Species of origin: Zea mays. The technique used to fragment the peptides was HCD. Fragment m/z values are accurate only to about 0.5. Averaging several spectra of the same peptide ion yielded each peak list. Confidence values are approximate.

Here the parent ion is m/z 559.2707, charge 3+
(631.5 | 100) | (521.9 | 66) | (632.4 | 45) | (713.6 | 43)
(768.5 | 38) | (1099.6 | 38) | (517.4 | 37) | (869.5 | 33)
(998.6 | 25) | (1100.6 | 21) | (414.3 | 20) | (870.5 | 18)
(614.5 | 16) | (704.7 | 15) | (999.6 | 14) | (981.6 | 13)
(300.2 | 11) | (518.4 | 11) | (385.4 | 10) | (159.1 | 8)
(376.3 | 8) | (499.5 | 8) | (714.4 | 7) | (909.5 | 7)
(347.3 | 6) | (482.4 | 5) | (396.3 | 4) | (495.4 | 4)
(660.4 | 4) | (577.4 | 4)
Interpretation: IHYYTETHNGWVR [high]
Share of listed intensity explained: 90%
Residues whose order the peaks leave open: G10-R13
Peak identities: imm. W at 159.1; b3-H2O at 396.3; b3 at 414.3; y4 at 517.4; y4+i at 518.4; y12^3 at 521.9; b4 at 577.4; y5-NH3 at 614.5; y5 at 631.5; y5+i at 632.4; b5-H2O at 660.4; y11-H2O^2 at 704.7; y11^2 at 713.6; y6 at 768.5; y7 at 869.5; y7+i at 870.5; y8-NH3 at 981.6; y8 at 998.6; y8+i at 999.6; y9 at 1099.6; y9+i at 1100.6